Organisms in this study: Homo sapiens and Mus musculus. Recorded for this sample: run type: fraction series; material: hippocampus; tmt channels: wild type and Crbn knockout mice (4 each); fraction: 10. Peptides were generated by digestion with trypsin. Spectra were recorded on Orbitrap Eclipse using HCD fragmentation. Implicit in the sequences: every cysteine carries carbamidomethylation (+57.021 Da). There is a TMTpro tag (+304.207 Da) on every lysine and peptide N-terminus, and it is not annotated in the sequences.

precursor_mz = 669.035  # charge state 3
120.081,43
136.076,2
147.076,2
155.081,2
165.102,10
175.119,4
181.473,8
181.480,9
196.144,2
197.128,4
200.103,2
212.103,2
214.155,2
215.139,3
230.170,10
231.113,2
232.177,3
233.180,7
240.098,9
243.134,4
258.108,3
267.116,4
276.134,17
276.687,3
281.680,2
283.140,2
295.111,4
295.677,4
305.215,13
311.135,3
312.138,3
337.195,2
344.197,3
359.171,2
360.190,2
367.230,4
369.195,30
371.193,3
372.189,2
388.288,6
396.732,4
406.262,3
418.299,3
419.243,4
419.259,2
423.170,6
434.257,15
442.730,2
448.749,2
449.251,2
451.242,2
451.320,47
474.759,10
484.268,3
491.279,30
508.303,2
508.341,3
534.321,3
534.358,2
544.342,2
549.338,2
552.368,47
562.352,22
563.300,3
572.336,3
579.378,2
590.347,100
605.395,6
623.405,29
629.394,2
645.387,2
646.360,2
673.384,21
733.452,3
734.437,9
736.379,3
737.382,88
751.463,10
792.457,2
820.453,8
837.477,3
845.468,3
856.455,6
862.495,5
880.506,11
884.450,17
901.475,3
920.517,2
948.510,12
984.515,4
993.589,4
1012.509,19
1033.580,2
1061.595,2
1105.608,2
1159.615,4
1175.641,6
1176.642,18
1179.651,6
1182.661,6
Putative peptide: EGVM[Oxidation]FQIEQATK [0.99]
Modified residues: oxidation on M4; Formula: C76[13C]14H147N17[15N]4O27S; Monoisotopic mass: 2004.0847 Da; Explained intensity: 72%; Bonds covered: 11 of 11; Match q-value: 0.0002
Annotation: 590.347 b3; 737.382 b4; 552.368 y2; 451.320 y1; 120.081 Imm-F; 491.279 b2; 623.405 y3; 562.352 a3; 673.384 b4-CH4SO; 1012.509 b6; 884.450 b5; 276.134 int. FQ; 434.257 b1; 305.215 tag ion; 948.510 b6-CH4SO; 880.506 y5; 751.463 y4; 240.098 int. EQ-H2O; 734.437 y4-NH3; 820.453 b5-CH4SO; 856.455 a5; 423.170 int. M[Oxidation]FQ; 605.395 y3-H2O; 862.495 y5-H2O; 993.589 y6; 243.134 int. IE; 267.116 int. M[Oxidation]F-CO; 984.515 a6; 367.230 y4-H2O 2+; 295.111 int. M[Oxidation]F; 572.336 b3-H2O; 215.139 int. IE-CO; 258.108 int. EQ; 733.452 y4-H2O; 406.262 a1; 371.193 int. QIE; 276.687 y2 2+; 534.358 y2-H2O; 1061.595 b7-CH4SO; 200.103 int. QA